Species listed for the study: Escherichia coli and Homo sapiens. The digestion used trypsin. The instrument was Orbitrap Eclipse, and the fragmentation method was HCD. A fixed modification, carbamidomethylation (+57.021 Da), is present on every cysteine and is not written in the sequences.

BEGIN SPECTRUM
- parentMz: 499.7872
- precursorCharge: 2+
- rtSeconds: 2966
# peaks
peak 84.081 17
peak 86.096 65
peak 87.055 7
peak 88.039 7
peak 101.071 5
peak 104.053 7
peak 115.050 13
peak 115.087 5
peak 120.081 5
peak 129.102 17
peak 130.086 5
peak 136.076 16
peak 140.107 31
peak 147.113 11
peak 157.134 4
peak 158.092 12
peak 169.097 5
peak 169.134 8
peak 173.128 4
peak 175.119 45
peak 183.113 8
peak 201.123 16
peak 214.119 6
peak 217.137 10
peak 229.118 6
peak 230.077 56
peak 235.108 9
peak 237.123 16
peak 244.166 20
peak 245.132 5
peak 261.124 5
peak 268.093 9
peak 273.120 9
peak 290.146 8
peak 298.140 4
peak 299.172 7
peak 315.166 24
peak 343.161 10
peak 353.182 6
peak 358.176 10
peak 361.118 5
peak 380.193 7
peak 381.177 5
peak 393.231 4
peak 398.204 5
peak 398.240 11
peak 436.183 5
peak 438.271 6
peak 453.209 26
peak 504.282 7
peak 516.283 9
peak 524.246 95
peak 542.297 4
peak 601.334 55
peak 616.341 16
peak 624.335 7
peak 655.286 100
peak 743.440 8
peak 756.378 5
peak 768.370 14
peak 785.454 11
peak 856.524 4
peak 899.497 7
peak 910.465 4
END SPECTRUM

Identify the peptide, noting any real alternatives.
VNK(+56.03)PPYPK 90%

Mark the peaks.
147.113,y1
244.166,y2
504.282,y4
601.334,y5
785.454,y6
393.231,y6²⁺
899.497,y7
214.119,b2
398.240,b3
129.102,y1-H2O
130.086,y1-NH3
84.081,imm(K-NH3)
87.055,imm(N)
136.076,imm(Y)

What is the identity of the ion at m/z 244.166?
The ion observed at m/z 244.166 is y2. It represents the last 2 residues (PK), charge 1+.

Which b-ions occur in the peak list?
b2 and b3.